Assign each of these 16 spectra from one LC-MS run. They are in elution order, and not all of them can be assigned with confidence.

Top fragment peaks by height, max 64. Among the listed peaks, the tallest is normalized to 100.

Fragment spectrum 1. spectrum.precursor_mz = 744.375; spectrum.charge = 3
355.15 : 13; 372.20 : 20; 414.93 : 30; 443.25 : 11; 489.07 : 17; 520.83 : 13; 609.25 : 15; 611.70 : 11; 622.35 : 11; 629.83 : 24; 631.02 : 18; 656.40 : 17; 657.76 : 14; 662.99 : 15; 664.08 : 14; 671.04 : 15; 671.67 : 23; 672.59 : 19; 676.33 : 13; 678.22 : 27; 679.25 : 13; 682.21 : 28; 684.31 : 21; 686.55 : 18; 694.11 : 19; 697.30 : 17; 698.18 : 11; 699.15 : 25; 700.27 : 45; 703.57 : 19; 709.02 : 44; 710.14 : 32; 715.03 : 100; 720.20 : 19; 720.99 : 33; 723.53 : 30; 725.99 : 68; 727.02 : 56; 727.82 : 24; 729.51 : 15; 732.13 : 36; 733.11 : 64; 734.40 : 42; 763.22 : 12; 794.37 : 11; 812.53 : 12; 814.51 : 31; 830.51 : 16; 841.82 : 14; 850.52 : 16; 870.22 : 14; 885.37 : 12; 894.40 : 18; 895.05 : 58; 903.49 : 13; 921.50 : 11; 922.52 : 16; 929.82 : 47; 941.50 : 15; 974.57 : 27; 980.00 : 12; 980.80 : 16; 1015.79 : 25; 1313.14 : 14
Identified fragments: none
Ranking: none found

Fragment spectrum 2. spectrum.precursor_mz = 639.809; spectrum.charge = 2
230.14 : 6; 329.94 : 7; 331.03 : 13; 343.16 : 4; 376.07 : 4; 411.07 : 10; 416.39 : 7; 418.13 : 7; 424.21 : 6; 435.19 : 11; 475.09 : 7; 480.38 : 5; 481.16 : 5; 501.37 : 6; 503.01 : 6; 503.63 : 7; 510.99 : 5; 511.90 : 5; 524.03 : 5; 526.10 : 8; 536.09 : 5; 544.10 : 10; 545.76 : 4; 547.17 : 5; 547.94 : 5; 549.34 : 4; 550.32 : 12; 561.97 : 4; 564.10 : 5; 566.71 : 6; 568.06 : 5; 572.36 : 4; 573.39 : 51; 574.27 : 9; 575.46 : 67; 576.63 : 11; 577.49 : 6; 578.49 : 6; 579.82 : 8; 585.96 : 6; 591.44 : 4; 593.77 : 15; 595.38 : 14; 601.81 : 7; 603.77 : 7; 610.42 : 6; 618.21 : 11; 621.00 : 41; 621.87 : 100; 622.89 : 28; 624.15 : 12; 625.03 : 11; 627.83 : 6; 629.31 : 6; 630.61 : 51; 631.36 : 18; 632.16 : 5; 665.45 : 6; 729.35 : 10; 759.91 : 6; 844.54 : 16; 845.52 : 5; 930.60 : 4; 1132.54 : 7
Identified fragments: y3-NH3 418.13; y3 435.19; y4 550.32; y9²⁺ 575.46; precursor-H2O²⁺ 630.61; b6 729.35; b7 844.54; b7 13C 845.52
Ranking:
1. ERLSKDDC(+57.02)QK - 65%

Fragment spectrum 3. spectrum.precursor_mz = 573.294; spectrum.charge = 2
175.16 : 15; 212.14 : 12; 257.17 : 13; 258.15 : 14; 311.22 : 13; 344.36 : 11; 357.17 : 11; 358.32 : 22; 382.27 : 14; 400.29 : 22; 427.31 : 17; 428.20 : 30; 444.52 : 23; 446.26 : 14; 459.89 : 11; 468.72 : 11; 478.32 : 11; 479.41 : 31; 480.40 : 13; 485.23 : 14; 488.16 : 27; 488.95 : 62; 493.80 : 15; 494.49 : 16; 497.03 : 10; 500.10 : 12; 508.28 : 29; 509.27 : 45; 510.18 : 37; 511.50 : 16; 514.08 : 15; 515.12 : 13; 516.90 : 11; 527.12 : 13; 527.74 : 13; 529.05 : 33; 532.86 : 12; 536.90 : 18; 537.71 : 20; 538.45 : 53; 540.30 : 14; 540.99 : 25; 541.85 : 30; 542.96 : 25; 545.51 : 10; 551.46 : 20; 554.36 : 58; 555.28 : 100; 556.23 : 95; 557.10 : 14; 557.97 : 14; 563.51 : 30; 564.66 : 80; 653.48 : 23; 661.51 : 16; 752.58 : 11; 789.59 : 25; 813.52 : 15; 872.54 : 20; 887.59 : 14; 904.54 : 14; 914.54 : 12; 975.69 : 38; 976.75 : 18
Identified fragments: y3-H2O 257.17; y3-NH3 258.15; b4 357.17; b5 485.23; b10²⁺ or y10-H2O²⁺ 529.05; precursor-H2O²⁺ 564.66; y6 661.51; y7 789.59; y8 904.54; y9 975.69; y9 13C 976.75
Ranking:
1. AVADKKEEQGA - 98%
Modifications: none | Elemental formula: C47H80N14O19 | Bond coverage: 4 of 10 | Residues whose order the peaks leave open: A1-V2, K6-A11

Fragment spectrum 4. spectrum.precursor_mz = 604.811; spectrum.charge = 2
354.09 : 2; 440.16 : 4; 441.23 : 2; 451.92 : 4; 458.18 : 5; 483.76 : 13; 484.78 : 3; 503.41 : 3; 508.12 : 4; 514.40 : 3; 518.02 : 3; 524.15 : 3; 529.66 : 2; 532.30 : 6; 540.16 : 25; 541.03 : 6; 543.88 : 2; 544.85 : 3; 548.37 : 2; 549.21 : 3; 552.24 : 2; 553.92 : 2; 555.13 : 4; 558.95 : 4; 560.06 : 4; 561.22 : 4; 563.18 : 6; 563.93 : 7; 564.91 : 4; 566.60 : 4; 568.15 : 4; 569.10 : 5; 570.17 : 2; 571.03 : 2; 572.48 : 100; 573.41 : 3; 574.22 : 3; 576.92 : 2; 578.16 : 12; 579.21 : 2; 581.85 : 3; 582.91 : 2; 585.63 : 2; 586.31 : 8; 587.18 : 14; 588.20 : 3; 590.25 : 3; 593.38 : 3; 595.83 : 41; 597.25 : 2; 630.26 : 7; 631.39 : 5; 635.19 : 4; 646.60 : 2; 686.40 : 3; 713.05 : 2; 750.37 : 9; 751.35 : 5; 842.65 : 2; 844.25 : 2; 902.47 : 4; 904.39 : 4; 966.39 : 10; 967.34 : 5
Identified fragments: none
Ranking: unassigned

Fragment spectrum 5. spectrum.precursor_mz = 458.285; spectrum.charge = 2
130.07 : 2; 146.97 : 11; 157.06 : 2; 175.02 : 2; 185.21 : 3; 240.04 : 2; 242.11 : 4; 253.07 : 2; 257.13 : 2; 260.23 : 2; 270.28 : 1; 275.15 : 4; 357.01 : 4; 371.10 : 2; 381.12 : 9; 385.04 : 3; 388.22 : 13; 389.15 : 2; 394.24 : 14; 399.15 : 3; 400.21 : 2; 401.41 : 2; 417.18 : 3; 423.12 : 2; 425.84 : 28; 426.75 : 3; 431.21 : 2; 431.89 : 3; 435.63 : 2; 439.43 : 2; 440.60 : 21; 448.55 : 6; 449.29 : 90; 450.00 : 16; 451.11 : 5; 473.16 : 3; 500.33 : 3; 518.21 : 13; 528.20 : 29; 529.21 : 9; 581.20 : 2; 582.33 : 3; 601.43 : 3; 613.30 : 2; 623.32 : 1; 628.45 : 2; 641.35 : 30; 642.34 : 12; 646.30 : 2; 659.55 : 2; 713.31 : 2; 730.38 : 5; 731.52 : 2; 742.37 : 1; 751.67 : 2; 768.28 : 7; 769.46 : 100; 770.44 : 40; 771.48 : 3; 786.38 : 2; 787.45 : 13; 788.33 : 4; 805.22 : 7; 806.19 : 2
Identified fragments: y1-NH3 130.07; y1 146.97; a2 242.11; b2-NH3 253.07; y2-H2O 257.13; y2 275.15; b3-H2O 381.12; y3 388.22; y3 13C 389.15; b3 399.15; precursor-H2O²⁺ 449.29; precursor-NH3²⁺ 450.00; b4 528.20; b4 13C 529.21; a5 613.30; b5 641.35; b5 13C 642.34; b6 769.46; b6 13C 770.44
Ranking:
1. LREEIKK - 55%
2. IREEIKK - 35%
The I/L forms fit the peaks equally well.

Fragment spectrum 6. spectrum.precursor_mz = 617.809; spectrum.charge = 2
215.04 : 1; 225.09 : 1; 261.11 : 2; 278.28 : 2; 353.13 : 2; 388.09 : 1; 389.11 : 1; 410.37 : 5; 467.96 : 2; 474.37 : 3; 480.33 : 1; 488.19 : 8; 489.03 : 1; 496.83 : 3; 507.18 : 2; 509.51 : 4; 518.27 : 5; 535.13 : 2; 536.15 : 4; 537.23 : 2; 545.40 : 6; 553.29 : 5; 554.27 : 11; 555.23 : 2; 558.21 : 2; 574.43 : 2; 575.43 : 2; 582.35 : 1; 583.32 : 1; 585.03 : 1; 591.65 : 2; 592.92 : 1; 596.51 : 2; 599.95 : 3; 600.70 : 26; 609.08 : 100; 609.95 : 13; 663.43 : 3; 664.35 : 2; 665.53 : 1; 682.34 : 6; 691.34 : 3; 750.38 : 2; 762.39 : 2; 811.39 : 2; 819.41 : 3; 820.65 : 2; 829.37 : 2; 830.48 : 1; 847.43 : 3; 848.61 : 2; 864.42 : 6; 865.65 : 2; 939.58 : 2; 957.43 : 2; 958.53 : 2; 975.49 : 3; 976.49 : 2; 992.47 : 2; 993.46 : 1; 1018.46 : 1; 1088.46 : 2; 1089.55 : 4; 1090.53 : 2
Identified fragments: y2-NH3 261.11; y8²⁺ 496.83; y4-NH3 518.27; y4 535.13; y9²⁺ 553.29; b5-H2O 554.27; precursor-H2O²⁺ 609.08; y5 663.43; b6-H2O 682.34; y6 750.38; b7-H2O 811.39; y7-NH3 847.43; y7-NH3 13C 848.61; y7 864.42; b8 957.43; y8-NH3 975.49; y8-NH3 13C 976.49
Ranking:
1. ELQNSKEQMK - 99%
Modifications: none | Elemental formula: C50H87N15O19S | Bond coverage: 7 of 9 | Residues whose order the peaks leave open: E7-Q8, M9-K10

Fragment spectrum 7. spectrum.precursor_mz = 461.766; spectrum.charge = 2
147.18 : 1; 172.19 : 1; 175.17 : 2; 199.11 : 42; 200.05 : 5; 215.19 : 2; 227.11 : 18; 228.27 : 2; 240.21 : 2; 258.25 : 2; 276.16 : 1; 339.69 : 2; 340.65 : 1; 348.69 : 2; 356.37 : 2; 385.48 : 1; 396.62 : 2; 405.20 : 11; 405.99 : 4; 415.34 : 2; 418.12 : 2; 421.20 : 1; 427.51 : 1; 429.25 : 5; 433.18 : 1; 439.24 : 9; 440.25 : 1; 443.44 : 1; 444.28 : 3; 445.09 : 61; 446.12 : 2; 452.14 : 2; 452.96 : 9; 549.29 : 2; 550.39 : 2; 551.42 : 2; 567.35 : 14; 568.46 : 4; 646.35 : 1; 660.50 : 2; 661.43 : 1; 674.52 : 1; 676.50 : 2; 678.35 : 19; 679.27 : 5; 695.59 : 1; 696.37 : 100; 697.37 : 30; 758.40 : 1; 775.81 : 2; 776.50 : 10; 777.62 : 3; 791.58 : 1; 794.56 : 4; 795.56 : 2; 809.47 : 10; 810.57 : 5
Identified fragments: a2 199.11; b2 227.11; b3 356.37; y6²⁺ 405.20; y3 439.24; y3 13C 440.25; precursor-H2O²⁺ 452.96; y4-NH3 550.39; y4 567.35; y4 13C 568.46; y5-H2O 678.35; y5 696.37; y5 13C 697.37; b6 776.50; b6 13C 777.62; y6 809.47; y6 13C 810.57
Ranking:
1. LIEKYEK - 98%
Modifications: none | Elemental formula: C43H71N9O13 | Bond coverage: 5 of 6 | Residues whose order the peaks leave open: Y5-E6

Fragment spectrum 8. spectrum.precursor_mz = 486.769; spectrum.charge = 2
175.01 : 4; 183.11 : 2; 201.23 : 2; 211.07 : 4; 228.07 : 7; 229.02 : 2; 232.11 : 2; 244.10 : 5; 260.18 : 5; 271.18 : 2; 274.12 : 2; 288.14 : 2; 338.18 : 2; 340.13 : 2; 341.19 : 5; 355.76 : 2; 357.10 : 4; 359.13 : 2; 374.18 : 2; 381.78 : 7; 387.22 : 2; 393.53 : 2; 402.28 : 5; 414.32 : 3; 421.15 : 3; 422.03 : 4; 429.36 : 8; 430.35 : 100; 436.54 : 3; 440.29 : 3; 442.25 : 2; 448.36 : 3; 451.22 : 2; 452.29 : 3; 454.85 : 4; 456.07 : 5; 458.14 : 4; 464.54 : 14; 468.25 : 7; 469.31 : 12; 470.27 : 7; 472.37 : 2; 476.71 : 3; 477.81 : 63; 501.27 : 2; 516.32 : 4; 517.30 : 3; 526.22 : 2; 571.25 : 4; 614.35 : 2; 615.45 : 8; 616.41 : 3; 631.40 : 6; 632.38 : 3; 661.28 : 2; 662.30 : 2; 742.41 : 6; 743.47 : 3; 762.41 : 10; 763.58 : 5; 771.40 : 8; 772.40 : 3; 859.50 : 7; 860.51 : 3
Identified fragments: a2 183.11; b2 211.07; y3 402.28; y7²⁺ 430.35; precursor-H2O²⁺ 477.81; b5 571.25; y5-NH3 614.35; y5 631.40; y5 13C 632.38; y6 762.41; y6 13C 763.58; y7 859.50; y7 13C 860.51
Ranking:
1. IPMNDKVR - 98%
Modifications: none | Elemental formula: C41H73N13O12S | Bond coverage: 4 of 7 | Residues whose order the peaks leave open: N4-D5, K6-R8

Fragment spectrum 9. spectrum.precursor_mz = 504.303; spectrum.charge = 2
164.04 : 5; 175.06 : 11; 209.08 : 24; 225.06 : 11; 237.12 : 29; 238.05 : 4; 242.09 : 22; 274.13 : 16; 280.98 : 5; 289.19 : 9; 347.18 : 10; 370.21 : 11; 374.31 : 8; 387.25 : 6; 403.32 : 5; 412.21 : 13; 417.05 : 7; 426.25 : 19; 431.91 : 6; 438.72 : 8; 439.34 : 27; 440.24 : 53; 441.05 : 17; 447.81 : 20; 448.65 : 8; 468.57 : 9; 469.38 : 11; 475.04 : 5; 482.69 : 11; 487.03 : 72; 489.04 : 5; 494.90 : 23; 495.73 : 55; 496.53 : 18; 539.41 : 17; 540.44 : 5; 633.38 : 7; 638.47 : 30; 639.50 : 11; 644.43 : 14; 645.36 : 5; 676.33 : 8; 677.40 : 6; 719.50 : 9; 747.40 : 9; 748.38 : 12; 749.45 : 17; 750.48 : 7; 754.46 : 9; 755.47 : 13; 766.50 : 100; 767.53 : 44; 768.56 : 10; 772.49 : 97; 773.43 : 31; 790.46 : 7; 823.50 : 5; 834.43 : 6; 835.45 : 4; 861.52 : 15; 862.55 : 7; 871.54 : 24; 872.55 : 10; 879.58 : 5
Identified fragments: b2-NH3 225.06; b2 242.09; y3 289.19; b3 370.21; y4 426.25; y8²⁺ 447.81; b4 469.38; precursor-H2O²⁺ 495.73; y5 539.41; y5 13C 540.44; y6 638.47; y6 13C 639.50; b6 719.50; y7-NH3 749.45; y7-NH3 13C 750.48; y7 766.50; y7 13C 767.53; b7-H2O 772.49; b7-H2O 13C 773.43; b7 790.46; b8 861.52; b8 13C 862.55
Ranking:
1. IQQVLHAAK - 99%
Modifications: none | Elemental formula: C45H78N14O12 | Bond coverage: 8 of 8 | Residues whose order the peaks leave open: none

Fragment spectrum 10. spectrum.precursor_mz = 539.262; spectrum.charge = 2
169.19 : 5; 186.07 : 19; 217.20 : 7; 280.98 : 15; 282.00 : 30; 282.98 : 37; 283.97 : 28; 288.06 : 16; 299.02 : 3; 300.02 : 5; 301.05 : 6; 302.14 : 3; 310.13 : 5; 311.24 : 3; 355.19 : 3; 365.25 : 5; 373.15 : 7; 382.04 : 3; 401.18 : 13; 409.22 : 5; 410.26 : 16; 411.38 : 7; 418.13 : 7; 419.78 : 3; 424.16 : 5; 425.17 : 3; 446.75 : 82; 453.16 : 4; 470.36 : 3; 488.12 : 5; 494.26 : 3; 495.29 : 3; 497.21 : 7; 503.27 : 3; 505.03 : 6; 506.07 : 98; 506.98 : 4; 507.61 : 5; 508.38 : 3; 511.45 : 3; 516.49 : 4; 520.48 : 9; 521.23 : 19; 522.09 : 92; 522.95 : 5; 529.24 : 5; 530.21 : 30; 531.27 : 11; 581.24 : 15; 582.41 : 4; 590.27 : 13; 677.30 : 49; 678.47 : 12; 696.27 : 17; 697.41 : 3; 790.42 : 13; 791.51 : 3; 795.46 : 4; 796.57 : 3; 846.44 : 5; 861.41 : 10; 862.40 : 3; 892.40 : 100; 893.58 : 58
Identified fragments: b2-NH3 169.19; b2 186.07; b3 282.98; b4-NH3 365.25; y8²⁺ 446.75; y4 494.26; b5 497.21; precursor-H2O²⁺ 530.21; y5 581.24; y5 13C 582.41; y6 696.27; y7 795.46; y7 13C 796.57; b8 846.44; y8 892.40; y8 13C 893.58
Ranking:
1. GKPVDSMMGR - 85%
Modifications: none | Elemental formula: C43H76N14O14S2 | Bond coverage: 6 of 9 | Residues whose order the peaks leave open: G1-K2, G9-R10

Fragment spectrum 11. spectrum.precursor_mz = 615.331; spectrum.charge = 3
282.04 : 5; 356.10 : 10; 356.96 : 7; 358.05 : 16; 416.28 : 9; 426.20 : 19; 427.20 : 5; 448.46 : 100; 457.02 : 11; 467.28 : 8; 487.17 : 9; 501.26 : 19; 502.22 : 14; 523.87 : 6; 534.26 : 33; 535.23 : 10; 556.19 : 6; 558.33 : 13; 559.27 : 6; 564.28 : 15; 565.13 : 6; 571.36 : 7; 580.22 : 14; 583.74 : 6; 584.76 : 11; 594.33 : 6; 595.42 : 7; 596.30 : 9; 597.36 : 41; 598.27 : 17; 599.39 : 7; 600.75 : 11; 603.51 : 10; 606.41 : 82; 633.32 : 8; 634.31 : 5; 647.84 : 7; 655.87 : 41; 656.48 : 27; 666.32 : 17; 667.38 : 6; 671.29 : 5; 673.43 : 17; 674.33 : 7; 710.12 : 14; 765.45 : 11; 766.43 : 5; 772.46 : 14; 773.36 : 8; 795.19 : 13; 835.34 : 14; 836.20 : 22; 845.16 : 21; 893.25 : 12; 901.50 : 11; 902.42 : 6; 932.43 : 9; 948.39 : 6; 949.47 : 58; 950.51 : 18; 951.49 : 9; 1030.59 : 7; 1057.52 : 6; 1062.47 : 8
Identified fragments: y4 426.20; y4 13C 427.20; y8²⁺ 448.46; b4 534.26; b4 13C 535.23; y5-H2O 564.28; y5-H2O 13C 565.13; y11-H2O²⁺ 597.36; y11²⁺ 606.41; b5 633.32; y12²⁺ 655.87; y6-NH3 666.32; y6-NH3 13C 667.38; b12²⁺ 710.12; y7-NH3 765.45; y7-NH3 13C 766.43; y14²⁺ 795.19; b15²⁺ or y15-H2O²⁺ 835.34; b8 949.47; b8 13C 950.51; b9 1062.47
Ranking:
1. RVYDVNSDLVTRPGPR - 90%
Modifications: none | Elemental formula: C79H130N26O25 | Bond coverage: 6 of 15 | Residues whose order the peaks leave open: R1-V2, Y3-D4, N6-D8, V10-R12, P13-R16

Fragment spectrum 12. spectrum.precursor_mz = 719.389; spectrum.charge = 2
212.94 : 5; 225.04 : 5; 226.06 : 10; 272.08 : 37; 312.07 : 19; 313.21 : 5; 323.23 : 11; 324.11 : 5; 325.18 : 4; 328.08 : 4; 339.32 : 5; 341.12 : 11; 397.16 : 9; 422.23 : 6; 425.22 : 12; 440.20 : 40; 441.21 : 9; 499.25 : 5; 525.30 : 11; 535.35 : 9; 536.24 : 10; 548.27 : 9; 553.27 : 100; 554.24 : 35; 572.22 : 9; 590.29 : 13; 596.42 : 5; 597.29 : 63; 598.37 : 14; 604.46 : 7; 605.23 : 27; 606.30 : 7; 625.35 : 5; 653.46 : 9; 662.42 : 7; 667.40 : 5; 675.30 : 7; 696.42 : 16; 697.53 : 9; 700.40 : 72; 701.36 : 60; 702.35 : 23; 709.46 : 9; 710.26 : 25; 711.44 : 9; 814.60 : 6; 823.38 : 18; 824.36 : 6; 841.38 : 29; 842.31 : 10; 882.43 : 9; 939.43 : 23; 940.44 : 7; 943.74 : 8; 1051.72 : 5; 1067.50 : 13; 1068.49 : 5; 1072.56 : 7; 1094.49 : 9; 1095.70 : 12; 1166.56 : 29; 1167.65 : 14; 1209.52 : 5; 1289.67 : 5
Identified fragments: y2 272.08; b5 499.25; y10-H2O²⁺ 525.30; y5 597.29; y5 13C 598.37; y12-H2O²⁺ 625.35; y6 696.42; y6 13C 697.53; precursor-H2O²⁺ 710.26; b9-H2O 823.38; b9 841.38; b9 13C 842.31; y8 882.43; y9 939.43; y9 13C 940.44; b11 1051.72; y10 1067.50; y10 13C 1068.49; b12 1166.56; b12 13C 1167.65
Ranking:
1. VASIQGGEVPLDPR - 98%
Modifications: none | Elemental formula: C62H104N18O21 | Bond coverage: 7 of 13 | Residues whose order the peaks leave open: V1-I4, G7-E8, P10-L11, P13-R14

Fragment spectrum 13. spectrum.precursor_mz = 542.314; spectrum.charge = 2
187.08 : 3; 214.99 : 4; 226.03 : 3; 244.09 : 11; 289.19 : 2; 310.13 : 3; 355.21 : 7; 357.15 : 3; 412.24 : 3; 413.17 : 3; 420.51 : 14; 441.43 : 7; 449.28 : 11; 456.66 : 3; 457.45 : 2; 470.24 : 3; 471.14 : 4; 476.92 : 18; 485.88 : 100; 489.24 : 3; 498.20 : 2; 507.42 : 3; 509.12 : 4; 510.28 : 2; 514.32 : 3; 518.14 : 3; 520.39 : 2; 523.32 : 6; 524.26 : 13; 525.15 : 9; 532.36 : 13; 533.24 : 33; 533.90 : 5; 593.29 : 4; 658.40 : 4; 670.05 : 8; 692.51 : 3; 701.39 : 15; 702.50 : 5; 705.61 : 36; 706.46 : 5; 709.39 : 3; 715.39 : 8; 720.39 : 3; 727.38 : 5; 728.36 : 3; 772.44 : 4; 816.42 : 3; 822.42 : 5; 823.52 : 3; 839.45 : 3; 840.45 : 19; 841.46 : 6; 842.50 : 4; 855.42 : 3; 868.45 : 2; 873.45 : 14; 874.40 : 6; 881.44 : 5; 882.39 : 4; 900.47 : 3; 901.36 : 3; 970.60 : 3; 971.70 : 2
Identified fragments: y2 244.09; y3 357.15; y10-H2O²⁺ 476.92; y10²⁺ 485.88; b6 523.32; precursor-H2O²⁺ 533.24; y6 658.40; b8-H2O 709.39; y7 715.39; b8 727.38; b8 13C 728.36; y8 816.42; b9-H2O 822.42; b9-H2O 13C 823.52; b9 840.45; b9 13C 841.46; y9-H2O 855.42; y9 873.45; y9 13C 874.40; y10 970.60; y10 13C 971.70
Ranking:
1. IPGTGPGFIPK - 99%
Modifications: none | Elemental formula: C52H82N12O13 | Bond coverage: 8 of 10 | Residues whose order the peaks leave open: G7-F8, P10-K11

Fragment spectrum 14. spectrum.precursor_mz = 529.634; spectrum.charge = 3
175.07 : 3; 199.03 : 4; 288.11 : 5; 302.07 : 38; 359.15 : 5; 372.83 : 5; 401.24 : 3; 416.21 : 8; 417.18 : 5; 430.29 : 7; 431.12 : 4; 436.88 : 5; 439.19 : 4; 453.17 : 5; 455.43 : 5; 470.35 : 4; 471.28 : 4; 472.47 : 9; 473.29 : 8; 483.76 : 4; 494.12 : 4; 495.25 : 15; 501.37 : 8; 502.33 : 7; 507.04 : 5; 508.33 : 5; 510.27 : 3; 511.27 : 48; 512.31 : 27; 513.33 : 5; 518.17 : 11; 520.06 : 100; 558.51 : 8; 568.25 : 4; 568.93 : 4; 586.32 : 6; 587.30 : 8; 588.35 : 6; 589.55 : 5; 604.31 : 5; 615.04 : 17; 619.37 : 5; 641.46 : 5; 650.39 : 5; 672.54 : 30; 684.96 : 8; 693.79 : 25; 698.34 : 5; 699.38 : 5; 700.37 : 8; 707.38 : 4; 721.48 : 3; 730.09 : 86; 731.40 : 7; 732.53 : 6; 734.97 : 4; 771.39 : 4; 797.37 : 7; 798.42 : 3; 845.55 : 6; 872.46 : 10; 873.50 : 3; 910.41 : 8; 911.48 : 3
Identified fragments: y1 175.07; y2 288.11; b3 359.15; y3 401.24; b4 472.47; y9²⁺ 558.51; y10²⁺ 615.04; y11²⁺ 672.54; y12²⁺ 730.09; y6 731.40
Ranking:
1. KDDLIRDTQTLLR - 98%
Modifications: none | Elemental formula: C67H119N21O23 | Bond coverage: 8 of 12 | Residues whose order the peaks leave open: I5-D7, T8-T10

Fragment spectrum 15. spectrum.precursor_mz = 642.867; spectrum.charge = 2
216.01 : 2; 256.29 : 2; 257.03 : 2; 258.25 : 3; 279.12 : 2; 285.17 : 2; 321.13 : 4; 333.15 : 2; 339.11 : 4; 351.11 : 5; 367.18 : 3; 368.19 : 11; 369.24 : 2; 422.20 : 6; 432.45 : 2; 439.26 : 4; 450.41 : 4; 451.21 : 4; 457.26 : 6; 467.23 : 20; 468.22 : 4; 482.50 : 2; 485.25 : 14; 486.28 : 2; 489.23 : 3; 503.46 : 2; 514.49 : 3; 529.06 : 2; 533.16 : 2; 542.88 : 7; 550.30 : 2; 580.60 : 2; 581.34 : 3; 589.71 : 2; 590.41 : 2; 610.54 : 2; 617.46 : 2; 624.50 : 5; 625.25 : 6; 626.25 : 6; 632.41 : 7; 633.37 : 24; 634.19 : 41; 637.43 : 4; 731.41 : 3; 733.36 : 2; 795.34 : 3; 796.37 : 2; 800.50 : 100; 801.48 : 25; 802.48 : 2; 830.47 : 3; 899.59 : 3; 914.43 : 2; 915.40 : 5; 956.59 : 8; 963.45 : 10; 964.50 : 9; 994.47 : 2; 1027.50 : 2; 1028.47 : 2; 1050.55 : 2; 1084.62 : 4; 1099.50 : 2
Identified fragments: b3 258.25; y3 333.15; b5-H2O 368.19; b5-H2O 13C 369.24; y4 432.45; a6 457.26; b6-H2O 467.23; b6-H2O 13C 468.22; b6 485.25; y6 590.41; precursor-H2O²⁺ 634.19; y8 800.50; y8 13C 801.48; y9 899.59; y10 956.59; y11 1027.50; y11 13C 1028.47; y12 1084.62
Ranking:
1. SIGAGVPISAVTGR - 99%
Modifications: none | Elemental formula: C55H97N17O18 | Bond coverage: 8 of 13 | Residues whose order the peaks leave open: S1-I2, P7-I8, S9-A10, T12-R14

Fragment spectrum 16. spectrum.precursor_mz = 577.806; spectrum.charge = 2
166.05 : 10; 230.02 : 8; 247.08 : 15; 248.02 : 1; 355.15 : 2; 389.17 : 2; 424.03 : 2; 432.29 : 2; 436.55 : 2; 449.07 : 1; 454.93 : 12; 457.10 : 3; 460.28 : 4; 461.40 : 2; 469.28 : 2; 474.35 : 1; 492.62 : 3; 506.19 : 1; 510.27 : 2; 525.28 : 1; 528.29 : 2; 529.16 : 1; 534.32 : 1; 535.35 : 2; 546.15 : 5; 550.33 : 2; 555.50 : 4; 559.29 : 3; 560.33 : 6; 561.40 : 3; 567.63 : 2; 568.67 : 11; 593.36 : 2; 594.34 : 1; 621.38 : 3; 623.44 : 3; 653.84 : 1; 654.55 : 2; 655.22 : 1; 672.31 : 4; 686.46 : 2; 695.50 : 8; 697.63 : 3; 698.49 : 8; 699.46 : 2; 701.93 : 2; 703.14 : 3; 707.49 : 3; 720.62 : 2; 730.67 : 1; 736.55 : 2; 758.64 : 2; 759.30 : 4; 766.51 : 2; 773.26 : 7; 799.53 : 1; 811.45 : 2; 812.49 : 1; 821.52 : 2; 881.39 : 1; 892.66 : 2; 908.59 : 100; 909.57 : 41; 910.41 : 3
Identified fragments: b2 247.08; y7²⁺ 454.93; b4 457.10; y8²⁺ 528.29; y4 535.35; precursor-H2O²⁺ 568.67; y5 698.49; y5 13C 699.46; y7 908.59; y7 13C 909.57
Ranking:
1. VM(+15.99)PIYNVFR - 70%

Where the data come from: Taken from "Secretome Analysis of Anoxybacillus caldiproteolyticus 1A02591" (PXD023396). The material is from Thermaerobacillus caldiproteolyticus. Enzyme: trypsin. The instrument in this experiment was LTQ Orbitrap Elite; ions were fragmented by CID. Low-resolution MS/MS; allow 0.5 m/z on fragment masses.